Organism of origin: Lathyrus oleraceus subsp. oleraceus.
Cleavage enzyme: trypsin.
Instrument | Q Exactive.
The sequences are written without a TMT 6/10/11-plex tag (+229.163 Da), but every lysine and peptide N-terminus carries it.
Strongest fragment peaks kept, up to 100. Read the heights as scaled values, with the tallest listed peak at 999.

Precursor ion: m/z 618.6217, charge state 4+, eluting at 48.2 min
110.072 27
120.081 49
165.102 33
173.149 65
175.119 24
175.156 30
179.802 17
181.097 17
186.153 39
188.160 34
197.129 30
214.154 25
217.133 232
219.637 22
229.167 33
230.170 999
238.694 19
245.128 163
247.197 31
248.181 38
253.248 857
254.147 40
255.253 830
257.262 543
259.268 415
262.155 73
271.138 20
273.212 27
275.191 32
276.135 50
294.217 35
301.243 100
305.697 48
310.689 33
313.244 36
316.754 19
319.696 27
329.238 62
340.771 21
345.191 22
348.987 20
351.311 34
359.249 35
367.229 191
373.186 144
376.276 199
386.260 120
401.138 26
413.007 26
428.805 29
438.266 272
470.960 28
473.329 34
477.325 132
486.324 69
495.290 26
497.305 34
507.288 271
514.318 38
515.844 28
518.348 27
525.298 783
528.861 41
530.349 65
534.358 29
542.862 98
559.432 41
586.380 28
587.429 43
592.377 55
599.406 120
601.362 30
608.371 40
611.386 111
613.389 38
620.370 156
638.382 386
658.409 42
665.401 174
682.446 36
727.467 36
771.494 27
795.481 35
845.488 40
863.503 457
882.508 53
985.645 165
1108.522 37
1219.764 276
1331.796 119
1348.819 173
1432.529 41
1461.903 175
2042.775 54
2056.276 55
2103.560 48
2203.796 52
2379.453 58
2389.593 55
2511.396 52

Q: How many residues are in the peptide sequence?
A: Its length is 16 residues.

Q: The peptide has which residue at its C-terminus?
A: The residue is lysine (K).

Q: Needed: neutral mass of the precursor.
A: In daltons, 2470.458, from (m/z − 1.00728) × 4.

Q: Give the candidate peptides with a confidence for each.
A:
* HASIPFQLQKPTSTTK (almost certain)

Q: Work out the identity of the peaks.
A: 230.17 is cleaved tag | 525.30 is b3 | 863.50 is y6 | 638.38 is b4 | 438.27 is b2 | 507.29 is b3-H2O | 376.28 is y1 | 367.23 is b1 | 1461.90 is y9 | 665.40 is y4 | 1348.82 is y8 | 620.37 is b4-H2O | 373.19 is internal-PFQ | 477.33 is y2 | 599.41 is internal-LQK | 1331.80 is y8-NH3 | 882.51 is b6 | 120.08 is imm F | 845.49 is y6-H2O | 254.15 is b3-H2O^2 | 727.47 is internal-QLQK | 795.48 is y10^2 | 359.25 is y1-NH3 | 497.31 is a3 | 310.69 is b4-H2O^2 | 319.70 is b4^2 | 110.07 is imm H | 219.64 is b2^2

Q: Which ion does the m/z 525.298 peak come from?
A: Assignment for m/z 525.298: b3, i.e. the first 3 residues (HAS), charge 1+.

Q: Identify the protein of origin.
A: Protein disulfide-isomerase (KIW84_076133, A0A9D4VVN5, Pisum sativum), residues 545 to 560.